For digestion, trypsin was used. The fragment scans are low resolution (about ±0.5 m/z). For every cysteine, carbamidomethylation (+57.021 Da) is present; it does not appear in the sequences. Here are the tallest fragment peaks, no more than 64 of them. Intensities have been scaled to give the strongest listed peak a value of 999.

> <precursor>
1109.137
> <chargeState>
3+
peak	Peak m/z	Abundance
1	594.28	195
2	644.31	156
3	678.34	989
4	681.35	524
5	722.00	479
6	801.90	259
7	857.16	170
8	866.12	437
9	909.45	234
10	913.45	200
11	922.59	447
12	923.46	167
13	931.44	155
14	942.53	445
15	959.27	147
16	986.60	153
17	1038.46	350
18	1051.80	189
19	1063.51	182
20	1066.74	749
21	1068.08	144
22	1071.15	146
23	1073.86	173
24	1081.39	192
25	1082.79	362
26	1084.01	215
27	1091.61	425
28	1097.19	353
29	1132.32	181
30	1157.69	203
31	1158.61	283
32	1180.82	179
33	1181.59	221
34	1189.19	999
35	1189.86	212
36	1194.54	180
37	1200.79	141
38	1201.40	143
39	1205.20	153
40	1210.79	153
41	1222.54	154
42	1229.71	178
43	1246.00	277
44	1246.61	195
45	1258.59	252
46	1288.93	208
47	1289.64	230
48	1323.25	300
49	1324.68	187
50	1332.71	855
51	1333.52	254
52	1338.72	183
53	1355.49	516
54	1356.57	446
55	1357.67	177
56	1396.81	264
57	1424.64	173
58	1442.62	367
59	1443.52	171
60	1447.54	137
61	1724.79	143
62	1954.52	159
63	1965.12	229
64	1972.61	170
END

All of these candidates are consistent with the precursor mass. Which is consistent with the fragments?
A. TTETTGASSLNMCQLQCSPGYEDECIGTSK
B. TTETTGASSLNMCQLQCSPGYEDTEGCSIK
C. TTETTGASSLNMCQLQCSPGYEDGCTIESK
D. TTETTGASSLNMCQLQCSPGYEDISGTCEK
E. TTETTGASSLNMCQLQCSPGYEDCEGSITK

D = TTETTGASSLNMCQLQCSPGYEDISGTCEK. Matched b and y fragment ions: 22 for A, 22 for B, 22 for C, 24 for D and 22 for E.

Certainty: confident, 99%
Annotation: y5 (594.28) | b7-H2O (644.31) | y12(2+) (678.34) | y6 (681.35) | y13(2+) (722.00) | y14(2+) (801.90) | y15(2+) (866.12) | y8 (909.45) | y16-H2O(2+) (913.45) | y16(2+) (922.59) | b10-H2O (931.44) | b17(2+) (942.53) | y17(2+) (986.60) | y9 (1038.46) | b11 (1063.51) | y18(2+) (1066.74) | y19(2+) (1132.32) | y20(2+) (1189.19) | b12 (1194.54) | y10 (1201.40) | y21(2+) (1246.00) | y11 (1258.59) | y22(2+) (1288.93) | b24(2+) (1323.25) | y23(2+) (1332.71) | y12 (1355.49) | y12 13C (1356.57) | y25(2+) (1396.81) | y13-H2O (1424.64) | y13 (1442.62) | y13 13C (1443.52) | y26(2+) (1447.54)